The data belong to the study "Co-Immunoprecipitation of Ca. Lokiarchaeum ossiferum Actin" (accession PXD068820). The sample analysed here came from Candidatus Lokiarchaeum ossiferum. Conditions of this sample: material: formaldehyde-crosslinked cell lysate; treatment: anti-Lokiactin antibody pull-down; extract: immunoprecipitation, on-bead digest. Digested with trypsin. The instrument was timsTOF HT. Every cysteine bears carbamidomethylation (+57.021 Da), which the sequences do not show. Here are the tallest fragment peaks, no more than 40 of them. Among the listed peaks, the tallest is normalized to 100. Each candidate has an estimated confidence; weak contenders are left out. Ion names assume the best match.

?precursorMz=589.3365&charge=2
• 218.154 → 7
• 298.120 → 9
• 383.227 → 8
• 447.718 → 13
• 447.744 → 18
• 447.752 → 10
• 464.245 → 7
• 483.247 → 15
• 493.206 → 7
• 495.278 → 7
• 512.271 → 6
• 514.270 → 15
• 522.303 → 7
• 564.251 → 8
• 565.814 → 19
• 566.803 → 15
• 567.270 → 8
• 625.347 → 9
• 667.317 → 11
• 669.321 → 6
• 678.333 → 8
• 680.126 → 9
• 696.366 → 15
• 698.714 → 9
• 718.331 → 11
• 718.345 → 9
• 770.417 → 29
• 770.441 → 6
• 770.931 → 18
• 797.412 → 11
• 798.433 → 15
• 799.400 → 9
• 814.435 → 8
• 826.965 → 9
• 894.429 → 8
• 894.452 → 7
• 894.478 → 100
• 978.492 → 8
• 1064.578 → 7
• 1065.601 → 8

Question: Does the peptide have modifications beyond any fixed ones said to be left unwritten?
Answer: No reportable modification.

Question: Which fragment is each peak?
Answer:
218.154  y2
625.347  y5
696.366  y6
797.412  y7
894.478  y8
447.744  y8(2+)
1064.578  y10
495.278  y9-H2O(2+)
383.227  internal-LPTA
514.270  internal-PTALM

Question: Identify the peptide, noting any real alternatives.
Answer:
* IGLPTALMYAK	99%

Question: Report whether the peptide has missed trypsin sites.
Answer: No site was missed.

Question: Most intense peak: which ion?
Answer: mz=894.478; ion=y8; description=the last 8 residues (PTALMYAK), charge 1+

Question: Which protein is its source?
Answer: UDP-N-acetyl-D-mannosamine dehydrogenase (NEF87_004315, A0ABY6HWZ4), residues 25 to 35.

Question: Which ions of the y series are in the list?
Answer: y2, y5, y6, y7, y8 and y10.